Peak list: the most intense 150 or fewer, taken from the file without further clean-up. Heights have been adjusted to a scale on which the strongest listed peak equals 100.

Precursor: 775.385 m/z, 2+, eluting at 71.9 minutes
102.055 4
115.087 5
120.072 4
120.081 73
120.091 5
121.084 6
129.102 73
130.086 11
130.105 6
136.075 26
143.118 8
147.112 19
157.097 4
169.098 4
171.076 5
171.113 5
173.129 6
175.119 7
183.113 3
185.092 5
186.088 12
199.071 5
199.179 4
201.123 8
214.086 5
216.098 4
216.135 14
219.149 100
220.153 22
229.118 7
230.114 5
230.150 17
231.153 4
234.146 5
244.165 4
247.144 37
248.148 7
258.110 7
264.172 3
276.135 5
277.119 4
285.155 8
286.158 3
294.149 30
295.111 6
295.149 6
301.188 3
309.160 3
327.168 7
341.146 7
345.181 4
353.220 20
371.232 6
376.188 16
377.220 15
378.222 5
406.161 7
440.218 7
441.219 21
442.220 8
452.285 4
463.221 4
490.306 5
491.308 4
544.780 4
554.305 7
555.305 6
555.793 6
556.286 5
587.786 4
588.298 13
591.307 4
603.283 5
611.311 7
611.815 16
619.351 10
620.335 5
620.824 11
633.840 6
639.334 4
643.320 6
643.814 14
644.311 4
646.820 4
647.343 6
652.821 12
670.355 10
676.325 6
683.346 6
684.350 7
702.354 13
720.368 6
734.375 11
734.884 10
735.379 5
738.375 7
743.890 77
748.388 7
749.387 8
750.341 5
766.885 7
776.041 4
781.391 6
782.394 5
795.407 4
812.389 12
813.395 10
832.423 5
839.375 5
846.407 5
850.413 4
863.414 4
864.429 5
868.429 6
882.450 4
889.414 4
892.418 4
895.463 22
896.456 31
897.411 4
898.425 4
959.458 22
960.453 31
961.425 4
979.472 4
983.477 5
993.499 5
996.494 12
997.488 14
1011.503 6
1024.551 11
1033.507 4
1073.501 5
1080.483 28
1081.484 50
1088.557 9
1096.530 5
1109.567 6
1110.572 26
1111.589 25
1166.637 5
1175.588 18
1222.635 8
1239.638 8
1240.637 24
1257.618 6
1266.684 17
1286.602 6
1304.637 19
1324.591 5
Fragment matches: 219.149 -> a2, 120.081 -> imm(F), 129.102 -> y1-H2O, 247.144 -> b2, 294.149 -> y2, 895.463 -> y7-CH4SO, 220.153 -> a2 M+1, 959.458 -> y7, 441.219 -> y3, 147.112 -> y1, 230.150 -> y2-CH4SO, 376.188 -> b3, 377.220 -> y3-CH4SO, 812.389 -> y6, 130.086 -> y1-NH3, 813.395 -> y6 M+1, 619.351 -> y5-CH4SO, 1239.638 -> y10-CH4SO, 442.220 -> y3 M+1, 406.161 -> internal FEE, 327.168 -> internal ESK-H2O, 554.305 -> y4, 248.148 -> b2 M+1, 748.388 -> y6-CH4SO, 130.105 -> y1-H2O M+1, 683.346 -> y5, 720.368 -> b6-H2O, 643.320 -> y10-H2O²⁺, 295.149 -> y2 M+1, 1109.567 -> b9, 1286.602 -> y10-NH3, 121.084 -> imm(F) M+1, 378.222 -> y3-CH4SO M+1, 490.306 -> y4-CH4SO, 345.181 -> internal ESK, 463.221 -> b4, 102.055 -> imm(E), 231.153 -> y2-CH4SO M+1, 277.119 -> y2-NH3
Peptide call: FVESKFEEIFM(+15.99)K
Conf.: 99%
Calculated mass: 1548.7534 Da | Bonds covered: 10 of 11 | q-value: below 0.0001 | Measured neutral mass: 1548.755 Da | Residues the ladder does not order: F1-V2

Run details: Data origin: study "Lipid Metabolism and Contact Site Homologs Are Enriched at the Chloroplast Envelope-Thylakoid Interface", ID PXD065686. Organism: Lathyrus oleraceus. The study asks how lipids move from the chloroplast envelope to the thylakoid membrane, testing for direct membrane contacts. Pea chloroplast membranes were split into inner envelope and thylakoid fractions and then separated on continuous sucrose gradients. Serial gradient fractions were profiled by proteomics to find proteins enriched in an intermediate-density membrane population. Conditions of this sample: material: chloroplast membrane fraction; extract: sucrose gradient membrane fraction, in-gel tryptic digest. For digestion, trypsin was used. The peptides were measured on Orbitrap Eclipse.